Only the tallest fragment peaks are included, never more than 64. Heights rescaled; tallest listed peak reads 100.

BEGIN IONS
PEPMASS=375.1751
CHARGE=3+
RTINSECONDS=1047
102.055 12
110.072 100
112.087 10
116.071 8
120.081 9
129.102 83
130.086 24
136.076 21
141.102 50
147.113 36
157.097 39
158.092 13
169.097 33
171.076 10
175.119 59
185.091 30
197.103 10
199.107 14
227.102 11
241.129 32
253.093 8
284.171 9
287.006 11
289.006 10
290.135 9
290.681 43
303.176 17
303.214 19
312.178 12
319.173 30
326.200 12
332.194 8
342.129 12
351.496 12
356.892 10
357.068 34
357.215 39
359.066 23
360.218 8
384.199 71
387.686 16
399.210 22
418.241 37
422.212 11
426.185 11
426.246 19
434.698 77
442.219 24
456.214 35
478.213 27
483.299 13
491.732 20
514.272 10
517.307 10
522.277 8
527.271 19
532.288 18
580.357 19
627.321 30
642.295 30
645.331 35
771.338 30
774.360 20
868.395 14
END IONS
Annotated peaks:
110.072	Imm-H
434.698	y7 2+
175.119	y1
141.102	a2
169.097	b2
771.338	y6
642.295	y5
478.213	y8 2+
399.210	y3
527.271	y4
868.395	y7
158.092	y1-NH3
312.178	y2
342.129	internal PED
351.496	y9 3+
102.055	Imm-E
426.185	y7-NH3 2+
112.087	Imm-R-NH3
290.135	y7 3+
Proposed sequence: APSPEDQSHR 0.99
PTMs: none
Formula: C45H70N16O18
Calculated mass: 1122.5054 Da
Precursor error: -1.7 ppm
Intensity explained: 36%
Backbone bonds with an ion: 9 of 9
Source protein: Atrial natriuretic peptide-converting enzyme (Corin, Q9Z319)
Protein's organism: Mus musculus

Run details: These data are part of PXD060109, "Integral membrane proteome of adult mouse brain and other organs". Material from Mus musculus was analysed. Sample details: genotype: wild type; material: heart; extract: integral membrane fraction (carbonate-extracted); time: adult. The protein sample was treated with trypsin for digestion.